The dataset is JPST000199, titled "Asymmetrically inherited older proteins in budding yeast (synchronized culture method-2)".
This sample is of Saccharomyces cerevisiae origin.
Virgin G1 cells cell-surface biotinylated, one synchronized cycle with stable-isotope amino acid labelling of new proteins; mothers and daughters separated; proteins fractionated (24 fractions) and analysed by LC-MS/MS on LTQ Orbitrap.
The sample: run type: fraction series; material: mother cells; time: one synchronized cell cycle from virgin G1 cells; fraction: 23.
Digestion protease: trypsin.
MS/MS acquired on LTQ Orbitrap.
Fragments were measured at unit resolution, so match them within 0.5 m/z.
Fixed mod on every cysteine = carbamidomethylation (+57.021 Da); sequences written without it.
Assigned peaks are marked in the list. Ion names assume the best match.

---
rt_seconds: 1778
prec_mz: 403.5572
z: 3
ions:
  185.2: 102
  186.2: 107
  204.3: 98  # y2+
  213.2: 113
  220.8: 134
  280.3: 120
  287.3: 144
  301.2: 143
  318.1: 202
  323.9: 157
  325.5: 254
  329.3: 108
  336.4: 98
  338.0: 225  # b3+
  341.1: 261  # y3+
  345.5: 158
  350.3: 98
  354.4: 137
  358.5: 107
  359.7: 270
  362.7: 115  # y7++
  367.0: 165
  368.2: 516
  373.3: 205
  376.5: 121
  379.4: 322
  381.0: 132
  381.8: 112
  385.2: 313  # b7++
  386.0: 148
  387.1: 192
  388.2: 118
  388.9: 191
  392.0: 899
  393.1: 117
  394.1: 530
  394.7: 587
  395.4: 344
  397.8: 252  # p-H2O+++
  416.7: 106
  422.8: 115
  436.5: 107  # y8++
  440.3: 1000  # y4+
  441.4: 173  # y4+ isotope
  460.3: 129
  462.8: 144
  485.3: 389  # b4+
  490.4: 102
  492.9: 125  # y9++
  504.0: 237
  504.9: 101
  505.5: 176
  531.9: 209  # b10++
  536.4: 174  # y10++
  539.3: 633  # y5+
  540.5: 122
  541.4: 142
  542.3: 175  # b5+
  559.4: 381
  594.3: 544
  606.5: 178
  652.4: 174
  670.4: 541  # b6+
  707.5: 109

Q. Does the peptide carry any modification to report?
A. No, none.

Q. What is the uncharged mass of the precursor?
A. 1207.650 Da, obtained as 3 × (m/z − 1.00728).

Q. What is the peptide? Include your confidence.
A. HSIFGQVVHGK, probability 99%

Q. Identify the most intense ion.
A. For m/z 440.3, the assignment is y4+: the last 4 residues (VHGK), charge 1+.